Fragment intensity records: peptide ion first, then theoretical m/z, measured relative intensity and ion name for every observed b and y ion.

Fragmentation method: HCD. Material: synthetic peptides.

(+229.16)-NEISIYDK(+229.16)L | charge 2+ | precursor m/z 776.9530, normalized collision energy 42
344.213 500 b1
473.256 999 b2
489.360 709 y2
586.340 320 b3
604.387 110 y3
673.372 440 b4
711.406 20 b8^2
767.450 170 y4
786.456 130 b5
880.534 50 y5
949.519 60 b6
967.566 120 y6
1064.546 130 b7
1080.650 30 y7
1209.693 10 y8

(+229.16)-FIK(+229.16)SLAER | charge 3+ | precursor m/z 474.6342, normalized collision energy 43
175.119 999 y1
304.162 40 y2
375.199 60 y3
377.239 220 b1
424.294 170 b3^2
466.790 50 y6^2
467.810 330 b4^2
488.283 40 y4
490.323 70 b2
523.332 70 y7^2
524.352 200 b5^2
559.871 100 b6^2
575.315 70 y5
624.392 80 b7^2
932.573 10 y6

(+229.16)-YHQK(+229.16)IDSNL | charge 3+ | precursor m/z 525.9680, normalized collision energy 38
132.102 136 y1
246.145 79 y2
265.650 216 b2^2
329.679 534 b3^2
393.234 397 b1
508.308 999 b4^2
530.292 681 b2
564.850 204 b5^2
622.364 783 b6^2
658.351 91 b3
665.880 193 b7^2
722.901 420 b8^2
918.546 34 y6

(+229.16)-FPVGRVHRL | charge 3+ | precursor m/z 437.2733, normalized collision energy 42
132.102 60 y1
213.135 20 y3^2
288.203 40 y2
377.239 999 b1
393.745 150 b5^2
425.262 100 y3
443.279 20 b6^2
467.291 90 y8^2
474.291 30 b2
511.809 70 b7^2
524.330 70 y4
573.360 60 b3
630.381 40 b4
933.574 20 y8

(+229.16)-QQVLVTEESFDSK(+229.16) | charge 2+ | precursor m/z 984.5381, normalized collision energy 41
358.229 639 b1
376.276 270 y1
463.308 829 y2
486.287 999 b2
578.335 140 y3
585.356 769 b3
698.440 639 b4
725.403 90 y4
797.508 260 b5
812.435 140 y5
898.556 110 b6
941.478 70 y6
1027.599 30 b7
1070.520 70 y7
1156.641 40 b8
1171.568 160 y8
1270.636 90 y9
1383.720 60 y10
1505.769 30 b11

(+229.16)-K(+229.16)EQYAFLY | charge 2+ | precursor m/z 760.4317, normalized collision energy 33
182.081 30 y1
295.165 60 y2
504.300 260 b4^2
539.818 829 b5^2
587.428 20 b1
613.353 999 b6^2
669.895 350 b7^2
716.471 20 b2
844.529 30 b3
1007.593 30 b4
1078.630 60 b5
1225.698 40 b6

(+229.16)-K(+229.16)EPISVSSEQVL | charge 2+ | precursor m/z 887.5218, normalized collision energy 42
132.102 285 y1
231.170 228 y2
556.858 856 b6^2
587.428 999 b1
600.374 970 b7^2
643.890 285 b8^2
708.411 228 b9^2
716.471 999 b2
772.440 57 b10^2
813.523 200 b3
926.608 285 b4
1013.640 314 b5
1112.708 114 b6
1199.740 86 b7
1286.772 29 b8
1415.815 29 b9

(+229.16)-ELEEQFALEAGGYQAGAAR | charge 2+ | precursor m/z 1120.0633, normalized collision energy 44
175.119 380 y1
246.156 60 y2
317.193 40 y3
359.213 999 b1
374.215 80 y4
445.252 80 y5
472.297 350 b2
601.339 480 b3
730.382 370 b4
736.374 30 y7
793.395 30 y8
850.417 60 y9
858.441 430 b5
921.454 130 y10
1005.509 150 b6
1050.496 40 y11
1076.546 120 b7
1163.580 30 y12
1189.630 20 b8
1234.617 40 y13
1318.673 20 b9
1381.686 20 y14

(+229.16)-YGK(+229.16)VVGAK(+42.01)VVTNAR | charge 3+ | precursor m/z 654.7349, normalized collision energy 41
175.119 629 y1
246.156 170 y2
360.199 90 y3
393.234 200 b1
404.260 350 b3^2
450.255 90 b2
453.794 340 b4^2
461.247 190 y4
503.328 200 b5^2
531.839 220 b6^2
560.315 240 y5
567.358 350 b7^2
578.346 40 y11^2
652.411 999 b8^2
659.383 200 y6
701.945 300 b9^2
751.479 120 b10^2
785.486 170 y13^2
807.513 50 b3
829.489 110 y7
900.526 70 y8
906.581 60 b4
957.548 370 y9
1005.650 30 b5
1056.616 280 y10
1062.671 40 b6
1133.708 40 b7
1155.684 110 y11

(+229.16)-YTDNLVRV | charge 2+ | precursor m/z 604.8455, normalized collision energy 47
118.086 20 y1
274.187 250 y2
373.256 70 y3
393.234 330 b1
486.340 40 y4
494.281 160 b2
546.306 20 b7^2
600.383 310 y5
609.308 999 b3
715.410 30 y6
723.351 819 b4
816.457 30 y7
836.435 130 b5

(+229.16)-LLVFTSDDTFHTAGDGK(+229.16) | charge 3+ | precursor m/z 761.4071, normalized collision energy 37
343.254 400 b1
376.276 130 y1
433.297 999 y2
456.338 509 b2
457.748 210 y7^2
531.282 30 y8^2
548.324 140 y3
555.407 669 b3
581.806 20 y9^2
605.346 649 y4
639.320 20 y10^2
676.383 919 y5
702.475 420 b4
753.396 100 b11^2
777.430 909 y6
790.873 20 y13^2
803.523 230 b5
803.919 80 b12^2
839.438 10 b13^2
864.407 20 y14^2
890.555 70 b6
913.942 10 y15^2
914.489 200 y7
925.462 20 b15^2
970.484 10 y16^2
1005.582 160 b7
1061.558 40 y8
1120.609 320 b8
1162.605 10 y9
1221.656 270 b9
1368.725 170 b10